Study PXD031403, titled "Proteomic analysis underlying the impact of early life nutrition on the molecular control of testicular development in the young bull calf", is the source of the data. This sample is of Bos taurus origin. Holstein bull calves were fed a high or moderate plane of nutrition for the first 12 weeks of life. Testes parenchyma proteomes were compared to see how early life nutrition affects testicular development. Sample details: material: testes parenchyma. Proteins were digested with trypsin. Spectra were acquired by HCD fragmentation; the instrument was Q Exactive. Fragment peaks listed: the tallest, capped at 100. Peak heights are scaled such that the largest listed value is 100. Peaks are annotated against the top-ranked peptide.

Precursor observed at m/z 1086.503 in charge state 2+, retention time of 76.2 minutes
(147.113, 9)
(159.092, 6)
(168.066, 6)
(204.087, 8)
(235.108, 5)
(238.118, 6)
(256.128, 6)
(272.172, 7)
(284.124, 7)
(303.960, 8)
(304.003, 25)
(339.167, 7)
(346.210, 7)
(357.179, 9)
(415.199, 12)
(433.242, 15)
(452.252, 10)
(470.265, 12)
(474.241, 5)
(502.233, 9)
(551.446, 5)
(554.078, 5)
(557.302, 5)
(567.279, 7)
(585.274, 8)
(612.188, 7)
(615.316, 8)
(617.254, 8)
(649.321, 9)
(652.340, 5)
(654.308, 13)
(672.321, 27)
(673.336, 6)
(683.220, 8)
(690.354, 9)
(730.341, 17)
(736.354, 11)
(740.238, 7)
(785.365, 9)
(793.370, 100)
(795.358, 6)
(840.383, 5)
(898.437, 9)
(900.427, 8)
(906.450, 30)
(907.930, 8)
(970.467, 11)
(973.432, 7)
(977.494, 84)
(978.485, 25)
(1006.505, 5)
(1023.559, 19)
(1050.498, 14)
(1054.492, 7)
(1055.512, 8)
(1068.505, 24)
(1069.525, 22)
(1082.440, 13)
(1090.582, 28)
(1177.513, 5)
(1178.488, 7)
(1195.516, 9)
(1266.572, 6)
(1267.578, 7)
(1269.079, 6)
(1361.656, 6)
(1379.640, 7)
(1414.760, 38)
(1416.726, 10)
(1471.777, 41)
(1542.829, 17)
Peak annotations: nothing assigned
Best hit: not identified